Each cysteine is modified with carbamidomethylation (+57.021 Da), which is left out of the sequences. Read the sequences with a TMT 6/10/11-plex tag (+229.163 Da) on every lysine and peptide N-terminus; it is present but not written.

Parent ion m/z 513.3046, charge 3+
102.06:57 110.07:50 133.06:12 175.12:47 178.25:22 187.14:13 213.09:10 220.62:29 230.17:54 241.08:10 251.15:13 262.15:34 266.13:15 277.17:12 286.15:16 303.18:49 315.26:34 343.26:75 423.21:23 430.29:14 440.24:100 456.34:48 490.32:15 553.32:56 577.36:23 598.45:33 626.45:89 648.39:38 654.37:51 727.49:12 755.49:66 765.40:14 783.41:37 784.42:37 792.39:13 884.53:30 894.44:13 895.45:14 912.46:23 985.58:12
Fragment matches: immonium E (102.06); immonium H (110.07); y1 (175.12); y3++ (220.62); intact tag (230.17); LH internal (251.15); HQ internal (266.13); y4++ (277.17); y2-NH3 (286.15); y2 (303.18); a1 (315.26); b1 (343.26); y3-NH3 (423.21); y3 (440.24); b2 (456.34); y4 (553.32); a4 (598.45); b4 (626.45); y5 (654.37); a5 (727.49); b5 (755.49); y6-H2O (765.40); y6 (783.41); y6 isotope (784.42); b6 (884.53); y7-H2O (894.44); y7-H2O isotope (895.45); y7 (912.46); b7 (985.58)
Rank 1: LLGLEETLHQR
Estimated confidence: 99%
Next best: none
Formula: C65[13C]4H117N18[15N]O20
Calculated mass: 1536.8827 Da
Precursor mass error: +6.0 ppm
Explained intensity: 84%
From protein: ATPase AAA-2 domain protein (Dhaf_0389, B8G1T3)
Protein positions: 507-517
Order not shown by the fragments: G3-L4

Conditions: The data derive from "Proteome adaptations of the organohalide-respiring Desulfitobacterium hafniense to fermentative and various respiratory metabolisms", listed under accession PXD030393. The sample was taken from Desulfitobacterium hafniense DCB-2. Sample conditions: strain: DCB-2; material: cells; extract: OFF-Gel peptide fraction; fraction: 04. The digesting enzyme was trypsin. Measured on Orbitrap Fusion Lumos (HCD).